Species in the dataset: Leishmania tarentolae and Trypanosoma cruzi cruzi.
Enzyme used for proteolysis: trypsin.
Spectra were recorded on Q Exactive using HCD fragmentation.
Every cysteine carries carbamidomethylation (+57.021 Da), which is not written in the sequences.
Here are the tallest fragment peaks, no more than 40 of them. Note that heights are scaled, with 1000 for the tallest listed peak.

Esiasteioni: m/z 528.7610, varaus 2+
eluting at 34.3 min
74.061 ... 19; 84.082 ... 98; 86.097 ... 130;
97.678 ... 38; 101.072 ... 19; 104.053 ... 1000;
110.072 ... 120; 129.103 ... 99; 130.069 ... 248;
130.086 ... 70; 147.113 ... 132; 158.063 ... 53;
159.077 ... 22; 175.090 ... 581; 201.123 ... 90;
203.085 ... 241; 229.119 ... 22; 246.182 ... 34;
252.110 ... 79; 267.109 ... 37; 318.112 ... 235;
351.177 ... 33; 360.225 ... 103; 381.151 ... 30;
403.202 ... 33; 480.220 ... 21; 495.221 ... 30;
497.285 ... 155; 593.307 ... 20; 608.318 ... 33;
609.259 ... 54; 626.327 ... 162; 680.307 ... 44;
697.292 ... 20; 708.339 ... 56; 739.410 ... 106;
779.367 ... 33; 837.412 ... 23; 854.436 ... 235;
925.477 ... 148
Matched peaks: imm. K-NH3 = 84.082, imm. L/I = 86.097, imm. M = 104.053, imm. H = 110.072, y1-H2O = 129.103, y1-NH3 = 130.086, y1 = 147.113, a2 = 175.090, internal DI-CO = 201.123, b2 = 203.085, internal DI = 229.119, y2 = 246.182, internal HN = 252.110, internal EH = 267.109, b3 = 318.112, internal HNV = 351.177, y3 = 360.225, internal EHN = 381.151, internal EHNV = 480.220, internal DIEH = 495.221, y4 = 497.285, y5-H2O = 608.318, y5 = 626.327, b6 = 697.292, y6 = 739.410, y7-NH3 = 837.412, y7 = 854.436, y8 = 925.477
Best candidate: MADIEHNVK
Assignment confidence: confident
Other contenders: nothing close
Modifications: none
Monoisotopic mass: 1055.5070 Da
Backbone bonds with an ion: 8 of 8
Protein: Trichohyalin (LtaPh_2210000, A0A640KG94)
Residues: 196-204
Organism: Leishmania tarentolae
Neutral mass: 1055.507 Da